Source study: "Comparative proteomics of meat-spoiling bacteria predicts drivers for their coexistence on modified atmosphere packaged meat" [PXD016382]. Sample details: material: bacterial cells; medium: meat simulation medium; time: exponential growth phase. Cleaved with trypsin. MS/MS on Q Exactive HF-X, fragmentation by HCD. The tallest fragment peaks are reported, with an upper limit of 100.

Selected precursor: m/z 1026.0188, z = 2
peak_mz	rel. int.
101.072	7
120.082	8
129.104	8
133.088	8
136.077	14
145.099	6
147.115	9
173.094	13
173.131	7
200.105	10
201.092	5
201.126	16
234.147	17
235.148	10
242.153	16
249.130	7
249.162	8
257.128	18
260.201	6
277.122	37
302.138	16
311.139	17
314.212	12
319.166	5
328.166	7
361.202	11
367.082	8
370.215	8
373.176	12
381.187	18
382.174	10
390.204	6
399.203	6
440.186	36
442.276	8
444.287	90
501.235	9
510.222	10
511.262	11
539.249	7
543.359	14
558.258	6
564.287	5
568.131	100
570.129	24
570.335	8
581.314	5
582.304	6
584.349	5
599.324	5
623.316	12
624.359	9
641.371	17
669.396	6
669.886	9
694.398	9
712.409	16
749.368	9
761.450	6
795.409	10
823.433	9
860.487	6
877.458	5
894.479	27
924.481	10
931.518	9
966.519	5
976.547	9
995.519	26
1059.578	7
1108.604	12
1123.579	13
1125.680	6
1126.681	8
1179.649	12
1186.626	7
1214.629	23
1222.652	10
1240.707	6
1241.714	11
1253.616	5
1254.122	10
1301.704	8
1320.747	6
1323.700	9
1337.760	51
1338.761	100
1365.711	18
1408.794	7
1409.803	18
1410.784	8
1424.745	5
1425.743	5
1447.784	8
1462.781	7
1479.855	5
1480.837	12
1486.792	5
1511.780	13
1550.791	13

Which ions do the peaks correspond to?
101.072 -> immonium Q; 129.104 -> y1-H2O; 145.099 -> a2; 147.115 -> y1; 173.094 -> b2; 277.122 -> y2-NH3; 302.138 -> b3; 373.176 -> b4; 381.187 -> y3; 501.235 -> b5; 558.258 -> b6; 581.314 -> y11-H2O^2; 623.316 -> y5; 823.433 -> y7; 860.487 -> y8-CH4SO; 924.481 -> y8; 931.518 -> y9-CH4SO; 995.519 -> y9; 1108.604 -> y10; 1179.649 -> y11; 1301.704 -> y13-CH4SO; 1365.711 -> y13; 1486.792 -> y15-CH4SO; 1550.791 -> y15

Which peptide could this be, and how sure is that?
1. TAEAQGQGEAIATSILESM(+15.99)K (near certain)

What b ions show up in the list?
b2, b3, b4, b5 and b6.

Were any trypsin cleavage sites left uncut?
No.

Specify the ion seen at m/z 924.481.
The peak at m/z 924.481 is the ion y8, which here means the last 8 residues (TSILESMK), charge 1+.